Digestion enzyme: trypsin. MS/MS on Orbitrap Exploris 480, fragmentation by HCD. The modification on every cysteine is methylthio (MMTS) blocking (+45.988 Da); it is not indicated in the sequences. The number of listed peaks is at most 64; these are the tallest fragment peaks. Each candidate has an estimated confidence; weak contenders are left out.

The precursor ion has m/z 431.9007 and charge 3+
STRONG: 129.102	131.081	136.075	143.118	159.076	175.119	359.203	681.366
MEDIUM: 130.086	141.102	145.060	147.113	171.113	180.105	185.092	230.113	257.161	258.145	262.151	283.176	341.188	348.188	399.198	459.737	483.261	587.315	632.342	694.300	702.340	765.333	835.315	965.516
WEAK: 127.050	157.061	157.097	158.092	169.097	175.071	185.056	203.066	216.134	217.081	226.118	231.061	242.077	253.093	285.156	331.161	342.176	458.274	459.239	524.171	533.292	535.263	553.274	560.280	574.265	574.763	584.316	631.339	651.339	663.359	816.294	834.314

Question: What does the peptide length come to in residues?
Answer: The peptide has 14 residues.

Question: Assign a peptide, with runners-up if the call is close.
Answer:
  SAAVGGGLPGKHDK (secure)

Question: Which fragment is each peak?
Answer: y1 at 147.113 | y3 at 399.198 | y5 at 584.316 | y6 at 681.366 | y6++ at 341.188 | y10 at 965.516 | y10++ at 483.261 | b2 at 159.076 | b3 at 230.113 | y1-H2O at 129.102 | y1-NH3 at 130.086 | y6-H2O at 663.359 | a2 at 131.081 | internal-PGK at 283.176 | internal-AVGG at 285.156 | internal-PGKHD at 535.263
Likely co-fragmented peptide: GSDDSKDEVPSR, charge 3, m/z 431.20; its peaks: b2 at 145.060 | y1 at 175.119 | y2 at 262.151 | y3 at 359.203 | y4 at 458.274 | y5 at 587.315 | y6 at 702.340 | b8 at 834.314